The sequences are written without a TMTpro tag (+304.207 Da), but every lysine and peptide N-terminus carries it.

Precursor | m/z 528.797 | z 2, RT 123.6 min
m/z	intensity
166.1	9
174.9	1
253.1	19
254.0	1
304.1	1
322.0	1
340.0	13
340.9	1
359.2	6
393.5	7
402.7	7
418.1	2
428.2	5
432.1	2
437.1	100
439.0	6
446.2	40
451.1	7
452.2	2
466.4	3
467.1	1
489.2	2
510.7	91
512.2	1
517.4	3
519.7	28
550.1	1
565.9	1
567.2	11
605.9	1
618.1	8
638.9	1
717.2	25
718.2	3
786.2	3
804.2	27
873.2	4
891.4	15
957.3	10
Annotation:
* 166.1 = y1 +F
* 253.1 = y2 +S
* 340.0 = y3 +S
* 439.0 = y4 +V
* 489.2 = b2 +IA
* 618.1 = b3 +E
* 717.2 = b4 +V
* 804.2 = b5 +S
* 891.4 = b6 +S
* 786.2 = b5-18
* 873.2 = b6-18
* 519.7 = p-18^2
* 718.2 = b4+i
Suggested sequence: IAEVSSF - confident, 99%
Mods: only the fixed ones; Formula: C42[13C]7H78N8[15N]2O15; Calculated mass: 1055.5824 Da; Intensity explained: 34%; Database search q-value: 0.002; Precursor neutral mass: 1055.579 Da

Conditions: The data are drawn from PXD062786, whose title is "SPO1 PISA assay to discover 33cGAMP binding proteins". The sample originates from Bacillus phage SPO1. Recorded for this sample: material: phage-infected cell lysate; extract: soluble protein after heat treatment (PISA); multiplexed conditions: buffer control, 3′3′-cGAMP 200 µM, 3′3′-cGG 200 µM; heat gradient 48–58 °C. Digest: trypsin. Tandem mass spectra were obtained on Orbitrap Eclipse by means of CID fragmentation. The fragment scans are low resolution (about ±0.5 m/z).